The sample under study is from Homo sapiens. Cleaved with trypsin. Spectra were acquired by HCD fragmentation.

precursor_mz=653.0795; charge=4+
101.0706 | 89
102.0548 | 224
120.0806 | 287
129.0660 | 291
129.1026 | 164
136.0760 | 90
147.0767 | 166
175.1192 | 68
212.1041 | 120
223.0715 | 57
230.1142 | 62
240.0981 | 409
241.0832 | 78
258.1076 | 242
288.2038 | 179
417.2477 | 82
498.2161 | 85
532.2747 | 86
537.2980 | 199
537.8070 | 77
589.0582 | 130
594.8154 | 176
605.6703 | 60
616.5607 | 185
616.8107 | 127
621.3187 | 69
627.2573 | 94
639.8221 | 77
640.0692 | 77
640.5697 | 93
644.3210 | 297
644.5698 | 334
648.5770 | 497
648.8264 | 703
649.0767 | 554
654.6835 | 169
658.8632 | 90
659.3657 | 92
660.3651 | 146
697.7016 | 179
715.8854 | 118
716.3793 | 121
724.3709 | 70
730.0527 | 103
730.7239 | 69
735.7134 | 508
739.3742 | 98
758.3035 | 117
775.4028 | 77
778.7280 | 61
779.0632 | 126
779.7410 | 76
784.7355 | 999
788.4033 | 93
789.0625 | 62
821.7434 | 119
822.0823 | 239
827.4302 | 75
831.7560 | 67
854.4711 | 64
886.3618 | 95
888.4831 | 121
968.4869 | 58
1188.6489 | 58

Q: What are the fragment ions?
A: 784.7355 [y19^3+]; 648.8264 [precursor-17^4+]; 649.0767 [precursor-17^4+ iso1]; 735.7134 [y18^3+]; 648.5770 [precursor-18^4+]; 240.0981 [b2-18]; 120.0806 [F immonium]; 258.1076 [b2]; 102.0548 [a1]; 537.2980 [y9^2+]; 697.7016 [y17^3+]; 288.2038 [y2]; 594.8154 [y10^2+]; 654.6835 [y16^3+]; 660.3651 [y5]; 888.4831 [y7]; 715.8854 [y12^2+]; 659.3657 [y11^2+ iso1]; 658.8632 [y11^2+]; 101.0706 [Q immonium]; 532.2747 [y4]; 417.2477 [y3]; 241.0832 [b2-17]; 775.4028 [y6]; 827.4302 [y20^3+]; 175.1192 [y1]; 230.1142 [a2]; 605.6703 [y15^3+]

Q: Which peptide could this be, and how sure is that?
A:
1. EQFNEFRDLNKDGKLDKDEIR (0.99)

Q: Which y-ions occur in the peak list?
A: y1, y2, y3, y4, y5, y6, y7, y9, y10, y11, y12, y15, y16, y17, y18, y19 and y20.